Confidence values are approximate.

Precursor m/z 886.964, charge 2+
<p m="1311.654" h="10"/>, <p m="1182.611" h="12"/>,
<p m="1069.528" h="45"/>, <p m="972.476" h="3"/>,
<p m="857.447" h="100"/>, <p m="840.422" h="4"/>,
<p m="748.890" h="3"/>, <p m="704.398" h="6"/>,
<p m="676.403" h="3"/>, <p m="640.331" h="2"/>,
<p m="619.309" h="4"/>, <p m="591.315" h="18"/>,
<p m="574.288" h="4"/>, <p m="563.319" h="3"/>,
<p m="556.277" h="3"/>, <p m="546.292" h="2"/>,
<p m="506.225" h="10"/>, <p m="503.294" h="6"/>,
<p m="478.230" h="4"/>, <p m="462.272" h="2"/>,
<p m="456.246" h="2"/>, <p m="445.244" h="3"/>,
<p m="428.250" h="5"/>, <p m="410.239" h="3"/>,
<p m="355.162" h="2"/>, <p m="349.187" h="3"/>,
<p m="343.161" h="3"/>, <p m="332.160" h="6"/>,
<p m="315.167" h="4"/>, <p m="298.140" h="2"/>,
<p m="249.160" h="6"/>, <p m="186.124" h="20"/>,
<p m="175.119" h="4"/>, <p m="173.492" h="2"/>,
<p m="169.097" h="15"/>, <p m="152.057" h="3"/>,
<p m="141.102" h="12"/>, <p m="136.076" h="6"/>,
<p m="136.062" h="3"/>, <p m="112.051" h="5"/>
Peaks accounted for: {"136.076": "imm(Y)", "175.119": "y(1)", "249.160": "a(2)", "315.167": "K[Carbamidomethyl]E internal", "349.187": "YK[Carbamidomethyl] internal", "355.162": "PQE internal", "410.239": "K[Carbamidomethyl]EL-H2O internal", "428.250": "K[Carbamidomethyl]EL internal", "445.244": "b(3)-NH3", "462.272": "b(3)", "478.230": "y(8)-NH3²⁺", "503.294": "y(4)", "563.319": "a(4)", "574.288": "b(4)-NH3", "591.315": "b(4)", "676.403": "a(5)", "704.398": "b(5)", "748.890": "y(12)²⁺", "840.422": "y(7)-NH3", "857.447": "y(7)", "972.476": "y(8)", "1069.528": "y(9)", "1182.611": "y(10)", "1311.654": "y(11)"}
Potential peptides:
1. LYK[Carbamidomethyl]ELPDPQESIQR (0.65)
2. [Carbamidomethyl]-LYKELPDPQESIQR (0.25)
The site of the modification is ambiguous.
Source protein: Serotransferrin (TF, Q29443) | Position in protein: 153-166 | Organism: Bos taurus | Observed mass: 1771.913 Da

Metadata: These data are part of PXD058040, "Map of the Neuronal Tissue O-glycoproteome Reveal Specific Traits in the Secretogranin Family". This sample is of Homo sapiens origin. Recorded for this sample: strain: SH-SY5Y; material: conditioned culture medium (secretome); genotype: wild type; medium: serum-free RPMI. Proteins were subjected to digestion with trypsin. The instrument was Orbitrap Fusion, and the fragmentation method was HCD.